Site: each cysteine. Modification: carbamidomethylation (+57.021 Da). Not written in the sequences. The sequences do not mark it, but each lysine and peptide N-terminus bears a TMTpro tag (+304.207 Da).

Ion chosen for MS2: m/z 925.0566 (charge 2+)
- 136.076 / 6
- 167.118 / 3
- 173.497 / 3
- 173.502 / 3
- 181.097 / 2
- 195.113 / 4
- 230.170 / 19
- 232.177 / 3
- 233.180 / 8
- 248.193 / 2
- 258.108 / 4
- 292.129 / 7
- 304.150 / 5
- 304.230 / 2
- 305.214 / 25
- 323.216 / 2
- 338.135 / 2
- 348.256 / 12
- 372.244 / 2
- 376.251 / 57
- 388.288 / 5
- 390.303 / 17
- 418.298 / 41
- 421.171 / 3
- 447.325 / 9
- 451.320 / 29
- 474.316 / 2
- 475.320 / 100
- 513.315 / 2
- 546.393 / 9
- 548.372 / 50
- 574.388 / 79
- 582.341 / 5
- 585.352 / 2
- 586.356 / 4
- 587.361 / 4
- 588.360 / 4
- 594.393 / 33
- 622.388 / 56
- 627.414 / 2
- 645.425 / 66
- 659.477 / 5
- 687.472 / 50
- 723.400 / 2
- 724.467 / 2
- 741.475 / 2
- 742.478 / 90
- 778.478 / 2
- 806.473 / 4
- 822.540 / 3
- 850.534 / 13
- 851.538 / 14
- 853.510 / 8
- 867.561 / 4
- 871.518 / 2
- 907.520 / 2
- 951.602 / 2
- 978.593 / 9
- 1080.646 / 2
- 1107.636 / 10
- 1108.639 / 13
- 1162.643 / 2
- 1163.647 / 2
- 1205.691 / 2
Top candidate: AVVIYQEPPPK
Chance of being right: 99%
Theoretical neutral mass: 1848.1006 Da | Mass error: -1.1 ppm | Backbone bonds with an ion: 10 of 10 | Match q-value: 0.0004 | Source protein: Long-chain-fatty-acid--CoA ligase ACSBG1 (Acsbg1, Q924N5) | Residues: 228-238 | Protein's organism: Rattus norvegicus
Assigned peaks: 136.076: imm Y, 167.118: int(PP-CO), 195.113: int(PP), 258.108: int(QE), 292.129: int(YQ), 305.214: cleaved tag, 348.256: a1+, 376.251: b1+, 421.171: int(YQE), 447.325: a2+, 451.320: y1+, 475.320: b2+, 546.393: a3+, 548.372: y2+, 574.388: b3+, 627.414: y3-H2O+, 645.425: y3+, 659.477: a4+, 687.472: b4+, 724.467: y4-H2O+, 742.478: y4+, 822.540: a5+, 850.534: b5+, 851.538: b5+ 13C, 853.510: y5-H2O+, 871.518: y5+, 978.593: b6+, 1107.636: b7+, 1108.639: b7+ 13C, 1162.643: y7+, 1163.647: y7+ 13C

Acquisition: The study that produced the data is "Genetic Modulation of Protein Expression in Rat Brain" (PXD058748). The specimen is from Rattus norvegicus. Sample conditions: material: whole brain. The peptides result from digestion with trypsin. How were the spectra acquired? On Orbitrap Fusion, using HCD.